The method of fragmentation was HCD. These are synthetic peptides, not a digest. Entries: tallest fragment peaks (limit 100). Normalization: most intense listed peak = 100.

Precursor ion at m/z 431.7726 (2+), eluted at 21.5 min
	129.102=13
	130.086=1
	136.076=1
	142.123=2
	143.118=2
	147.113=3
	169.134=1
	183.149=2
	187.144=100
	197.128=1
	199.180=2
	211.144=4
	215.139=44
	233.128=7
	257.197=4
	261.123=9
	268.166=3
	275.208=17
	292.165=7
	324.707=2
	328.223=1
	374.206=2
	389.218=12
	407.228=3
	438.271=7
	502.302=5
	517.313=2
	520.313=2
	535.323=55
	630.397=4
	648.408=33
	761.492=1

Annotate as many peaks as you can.
129.102 is y1-H2O; 130.086 is y1-NH3; 136.076 is immonium Y; 147.113 is y1; 183.149 is int IP-CO; 187.144 is a2; 197.128 is b2-H2O; 211.144 is int IP; 215.139 is b2; 233.128 is int PY-CO; 257.197 is y2-H2O; 261.123 is int PY; 268.166 is y4++; 275.208 is y2; 292.165 is int YK; 324.707 is y5++; 328.223 is b3; 374.206 is int IPY; 389.218 is int PYK; 438.271 is y3; 502.302 is int IPYK; 517.313 is y4-H2O; 535.323 is y4; 648.408 is y5; 761.492 is y6

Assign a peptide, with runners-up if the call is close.
  TIIPYKK (confidence 99%)

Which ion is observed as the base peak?
The ion observed at m/z 187.144 is a2. It represents the first 2 residues (TI), charge 1+, minus CO.